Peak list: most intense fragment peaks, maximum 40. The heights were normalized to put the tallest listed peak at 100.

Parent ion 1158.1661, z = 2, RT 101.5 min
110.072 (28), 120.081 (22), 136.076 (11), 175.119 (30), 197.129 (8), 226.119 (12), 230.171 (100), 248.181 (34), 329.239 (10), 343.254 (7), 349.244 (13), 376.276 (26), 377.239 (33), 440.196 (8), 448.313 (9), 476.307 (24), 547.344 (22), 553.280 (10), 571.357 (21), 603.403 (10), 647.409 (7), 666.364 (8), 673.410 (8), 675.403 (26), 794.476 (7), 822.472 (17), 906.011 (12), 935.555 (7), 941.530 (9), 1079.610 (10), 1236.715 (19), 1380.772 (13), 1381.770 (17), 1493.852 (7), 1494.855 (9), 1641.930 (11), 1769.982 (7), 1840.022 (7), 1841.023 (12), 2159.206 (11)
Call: (tmt)-FVAQFIGSPPMNLIPVTVR, probability 99%
Modifications: a TMT 6/10/11-plex tag on the N-terminus
Chemical formula: C106[13C]4H176N25[15N]O26S
Calculated mass: 2314.3074 Da
Precursor mass error: +4.4 ppm
Share of listed intensity explained: 70%
Bonds covered: 9 of 18
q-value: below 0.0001
Stretches of unproven order: G7-S8, P9-I14, P15-V18
Interpreted peaks:
110.072 28 unassigned
120.081 22 imm. F
136.076 11 unassigned
175.119 30 y1
197.129 8 int PV
226.119 12 unassigned
230.171 100 cleaved tag
248.181 34 unassigned
329.239 10 unassigned
343.254 7 unassigned
349.244 13 a1
376.276 26 unassigned
377.239 33 b1
440.196 8 int PPMN
448.313 9 a2
476.307 24 b2
547.344 22 b3
553.280 10 int PPMNL
571.357 21 y5
603.403 10 unassigned
647.409 7 a4
666.364 8 int PPMNLI
673.410 8 unassigned
675.403 26 b4
794.476 7 a5
822.472 17 b5
906.011 12 unassigned
935.555 7 b6
941.530 9 unassigned
1079.610 10 b8
1236.715 19 y11
1380.772 13 y13
1381.770 17 y13 13C
1493.852 7 y14
1494.855 9 y14 13C
1641.930 11 unassigned
1769.982 7 unassigned
1840.022 7 y17
1841.023 12 y17 13C
2159.206 11 unassigned

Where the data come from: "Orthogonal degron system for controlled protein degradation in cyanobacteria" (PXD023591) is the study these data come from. The analysed material came from Synechococcus elongatus PCC 7942 = FACHB-805. Sample conditions: strain: PCC 7942; method: TMT labelling, nanoLC-MS/MS Q Exactive HF-X, HCD DDA; mixed conditions: uninduced, 2 h induced, 4 h induced degron system (3 replicates each). Proteins were subjected to digestion with trypsin.